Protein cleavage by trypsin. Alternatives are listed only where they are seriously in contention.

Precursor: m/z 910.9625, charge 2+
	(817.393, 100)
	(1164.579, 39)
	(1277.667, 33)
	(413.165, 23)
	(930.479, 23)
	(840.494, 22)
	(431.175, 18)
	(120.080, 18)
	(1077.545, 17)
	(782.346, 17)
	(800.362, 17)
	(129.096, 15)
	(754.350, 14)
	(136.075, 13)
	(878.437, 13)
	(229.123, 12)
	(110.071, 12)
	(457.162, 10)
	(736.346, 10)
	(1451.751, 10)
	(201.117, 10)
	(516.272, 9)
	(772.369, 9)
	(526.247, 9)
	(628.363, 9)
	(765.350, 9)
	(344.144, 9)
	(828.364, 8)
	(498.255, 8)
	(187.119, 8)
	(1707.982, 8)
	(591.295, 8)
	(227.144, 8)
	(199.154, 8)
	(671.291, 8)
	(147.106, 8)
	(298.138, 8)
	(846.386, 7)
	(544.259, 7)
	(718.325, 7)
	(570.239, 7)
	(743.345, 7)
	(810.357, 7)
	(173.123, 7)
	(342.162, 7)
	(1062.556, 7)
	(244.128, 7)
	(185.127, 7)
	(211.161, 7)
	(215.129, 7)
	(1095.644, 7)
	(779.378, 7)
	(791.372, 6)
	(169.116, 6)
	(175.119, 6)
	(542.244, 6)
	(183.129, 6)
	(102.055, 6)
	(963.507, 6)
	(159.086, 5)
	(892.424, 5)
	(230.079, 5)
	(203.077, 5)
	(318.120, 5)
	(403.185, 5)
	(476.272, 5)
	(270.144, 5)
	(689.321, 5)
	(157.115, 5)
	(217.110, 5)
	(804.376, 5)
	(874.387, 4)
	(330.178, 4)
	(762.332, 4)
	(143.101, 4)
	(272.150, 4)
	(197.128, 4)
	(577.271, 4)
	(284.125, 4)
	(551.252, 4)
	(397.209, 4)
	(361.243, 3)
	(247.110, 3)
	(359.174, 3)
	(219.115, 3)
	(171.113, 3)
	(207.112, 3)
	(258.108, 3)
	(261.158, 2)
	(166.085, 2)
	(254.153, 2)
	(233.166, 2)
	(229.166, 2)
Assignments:
| m/z | ion |
|---|---|
| 361.24 | y3 +LTK |
| 476.27 | y4 +D |
| 591.30 | y5 +D |
| 817.39 | y7 +PE |
| 930.48 | y8 +I |
| 1077.55 | y9 +F |
| 1164.58 | y10 +S |
| 1277.67 | y11 +L |
| 344.14 | b3 +LDD |
| 431.18 | b4 +S |
| 544.26 | b5 +I |
| 800.36 | y7-NH3 |
| 413.17 | b4-H2O |
| 526.25 | b5-H2O |
| 403.19 | a4 |
| 570.24 | internal-PEDDL |
| 671.29 | internal-PEDDLT |
| 102.06 | immonium E |
| 120.08 | immonium F |
Proposed sequence: LDDSILSFIPEDDLTK (0.99)
Mods: none | Formula: C81H129N17O30 | Monoisotopic mass: 1819.9091 Da | Mass error: +0.7 ppm | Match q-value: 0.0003 | Residues whose order the peaks leave open: L1-D3, P10-E11, L14-K16